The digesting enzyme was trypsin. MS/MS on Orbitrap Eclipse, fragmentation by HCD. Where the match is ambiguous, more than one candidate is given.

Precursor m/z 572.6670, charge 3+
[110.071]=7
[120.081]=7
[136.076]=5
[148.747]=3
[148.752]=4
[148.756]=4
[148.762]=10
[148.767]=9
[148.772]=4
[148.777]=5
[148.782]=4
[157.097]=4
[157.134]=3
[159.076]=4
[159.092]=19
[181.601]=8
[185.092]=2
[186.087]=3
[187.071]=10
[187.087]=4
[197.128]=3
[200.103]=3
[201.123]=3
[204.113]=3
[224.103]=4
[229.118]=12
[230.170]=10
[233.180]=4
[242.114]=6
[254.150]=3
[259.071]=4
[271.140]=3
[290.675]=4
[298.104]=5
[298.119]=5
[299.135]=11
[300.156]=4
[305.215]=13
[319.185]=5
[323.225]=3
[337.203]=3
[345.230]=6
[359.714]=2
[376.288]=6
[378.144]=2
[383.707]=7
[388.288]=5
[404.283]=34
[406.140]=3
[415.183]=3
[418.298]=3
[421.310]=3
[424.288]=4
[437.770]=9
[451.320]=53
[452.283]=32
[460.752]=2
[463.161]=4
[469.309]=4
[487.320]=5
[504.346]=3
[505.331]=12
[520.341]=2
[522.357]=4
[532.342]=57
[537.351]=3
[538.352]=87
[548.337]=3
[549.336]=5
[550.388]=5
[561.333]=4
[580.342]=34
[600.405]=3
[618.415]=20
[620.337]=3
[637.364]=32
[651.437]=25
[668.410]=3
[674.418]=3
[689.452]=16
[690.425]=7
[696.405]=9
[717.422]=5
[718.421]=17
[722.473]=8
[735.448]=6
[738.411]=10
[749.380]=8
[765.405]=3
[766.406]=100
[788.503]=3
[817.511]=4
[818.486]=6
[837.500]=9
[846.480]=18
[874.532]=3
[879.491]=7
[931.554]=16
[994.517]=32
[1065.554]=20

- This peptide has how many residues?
  The peptide is 10 residues long.

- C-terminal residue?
  Lysine, written K.

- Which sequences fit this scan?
  (tmtpro)-FQGEIDALSK(tmtpro)
ID confidence: 99%
Next best: -

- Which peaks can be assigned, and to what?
  imm(F) (120.081), int. GE-CO (159.076), int. QG (186.087), int. GE (187.071), int. LS (201.123), int. ID (229.118), int. GEI (300.156), cleaved tag (305.215), int. GEID (415.183), a1+ (424.288), y1+ (451.320), b1+ (452.283), y2-H2O+ (520.341), y2+ (538.352), b2+ (580.342), b3-NH3+ (620.337), b3+ (637.364), y3+ (651.437), y4+ (722.473), a4+ (738.411), b4-NH3+ (749.380), b4+ (766.406), y5+ (837.500), b5+ (879.491), b6+ (994.517), b7+ (1065.554)

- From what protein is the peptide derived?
  Homeobox protein cut-like 1 (Cux1, P53564), residues 60 to 69.

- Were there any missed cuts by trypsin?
  No, none.

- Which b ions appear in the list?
  b1, b2, b3, b4, b5, b6 and b7.

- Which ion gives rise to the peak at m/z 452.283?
  The annotation at m/z 452.283 is b1+, which stands for the first residue (F), charge 1+.